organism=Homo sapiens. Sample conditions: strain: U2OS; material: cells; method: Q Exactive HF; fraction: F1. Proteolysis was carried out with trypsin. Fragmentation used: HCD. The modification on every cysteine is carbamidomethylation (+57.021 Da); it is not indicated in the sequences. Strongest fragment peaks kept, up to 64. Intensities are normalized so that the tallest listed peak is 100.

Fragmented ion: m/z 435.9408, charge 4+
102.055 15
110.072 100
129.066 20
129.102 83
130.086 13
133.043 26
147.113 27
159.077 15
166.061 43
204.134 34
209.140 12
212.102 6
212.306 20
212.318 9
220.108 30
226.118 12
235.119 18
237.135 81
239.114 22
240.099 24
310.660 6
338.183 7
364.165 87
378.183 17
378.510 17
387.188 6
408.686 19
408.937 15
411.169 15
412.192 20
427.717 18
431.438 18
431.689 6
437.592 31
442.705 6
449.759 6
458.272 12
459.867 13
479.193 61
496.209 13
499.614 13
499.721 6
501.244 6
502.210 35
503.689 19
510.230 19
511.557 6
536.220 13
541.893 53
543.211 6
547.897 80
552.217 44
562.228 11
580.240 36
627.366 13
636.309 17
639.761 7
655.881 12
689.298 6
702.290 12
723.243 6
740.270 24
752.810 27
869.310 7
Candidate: VHTGDKPHECTDCGK
Probability correct: 99%
PTMs: only the fixed ones; Calculated monoisotopic mass: 1739.7356 Da; Precursor error: -0.8 ppm; Explained intensity: 69%; Protein's organism: Homo sapiens; Measured neutral mass: 1739.734 Da; Order taken from the database: G4-D5
Fragment ions: 147.113 -> y1, 204.134 -> y2, 364.165 -> y3, 479.193 -> y4, 240.099 -> y4^2, 580.240 -> y5, 740.270 -> y6, 869.310 -> y7, 503.689 -> y8^2, 552.217 -> y9^2, 702.290 -> y12^2, 752.810 -> y13^2, 502.210 -> y13^3, 547.897 -> y14^3, 237.135 -> b2, 338.183 -> b3, 510.230 -> b5, 501.244 -> b9^2, 689.298 -> b12^2, 459.867 -> b12^3, 129.102 -> y1-18, 130.086 -> y1-17, 562.228 -> y5-18, 723.243 -> y6-17, 543.211 -> y9-18^2, 310.660 -> b6-18^2, 427.717 -> b8-18^2, 209.140 -> a2, 431.438 -> precursor-18^4, 431.689 -> precursor-17^4, 159.077 -> internal TG, 235.119 -> internal PH, 239.114 -> internal HT, 102.055 -> Imm-E, 110.072 -> Imm-H, 133.043 -> Imm-C(cam)